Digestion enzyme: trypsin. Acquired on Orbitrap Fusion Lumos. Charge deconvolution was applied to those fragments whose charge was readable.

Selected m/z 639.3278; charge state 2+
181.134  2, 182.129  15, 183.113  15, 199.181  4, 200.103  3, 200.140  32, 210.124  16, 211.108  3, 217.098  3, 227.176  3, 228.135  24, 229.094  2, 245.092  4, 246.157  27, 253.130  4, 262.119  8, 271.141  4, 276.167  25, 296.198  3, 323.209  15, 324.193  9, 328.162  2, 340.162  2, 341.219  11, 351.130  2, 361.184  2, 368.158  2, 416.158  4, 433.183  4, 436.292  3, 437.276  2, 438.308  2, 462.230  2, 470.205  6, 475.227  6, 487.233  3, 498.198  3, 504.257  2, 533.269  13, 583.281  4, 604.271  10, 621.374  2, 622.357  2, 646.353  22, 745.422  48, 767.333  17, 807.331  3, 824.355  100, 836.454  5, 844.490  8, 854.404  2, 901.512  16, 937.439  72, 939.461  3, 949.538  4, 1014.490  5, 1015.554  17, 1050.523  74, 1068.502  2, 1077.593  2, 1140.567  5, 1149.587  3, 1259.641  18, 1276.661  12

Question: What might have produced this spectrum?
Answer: QVILGYENDAR
Reliability: 99%
Alternative assignments: none close

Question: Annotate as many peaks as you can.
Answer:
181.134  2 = ?, 182.129  15 = ?, 183.113  15 = ?, 199.181  4 = int(IL-CO), 200.103  3 = ?, 200.140  32 = a2, 210.124  16 = b2-H2O, 211.108  3 = b2-NH3, 217.098  3 = ?, 227.176  3 = int(IL), 228.135  24 = b2, 229.094  2 = ?, 245.092  4 = ?, 246.157  27 = y2, 253.130  4 = ?, 262.119  8 = ?, 271.141  4 = ?, 276.167  25 = ?, 296.198  3 = ?, 323.209  15 = b3-H2O, 324.193  9 = b3-NH3, 328.162  2 = ?, 340.162  2 = ?, 341.219  11 = b3, 351.130  2 = ?, 361.184  2 = y3, 368.158  2 = ?, 416.158  4 = ?, 433.183  4 = ?, 436.292  3 = b4-H2O, 437.276  2 = b4-NH3, 438.308  2 = ?, 462.230  2 = ?, 470.205  6 = ?, 475.227  6 = y4, 487.233  3 = ?, 498.198  3 = ?, 504.257  2 = ?, 533.269  13 = ?, 583.281  4 = ?, 604.271  10 = y5, 621.374  2 = ?, 622.357  2 = ?, 646.353  22 = ?, 745.422  48 = ?, 767.333  17 = y6, 807.331  3 = y7-NH3, 824.355  100 = y7, 836.454  5 = ?, 844.490  8 = ?, 854.404  2 = ?, 901.512  16 = ?, 937.439  72 = y8, 939.461  3 = ?, 949.538  4 = ?, 1014.490  5 = b9-H2O, 1015.554  17 = ?, 1050.523  74 = y9, 1068.502  2 = ?, 1077.593  2 = ?, 1140.567  5 = ?, 1149.587  3 = y10, 1259.641  18 = ?, 1276.661  12 = ?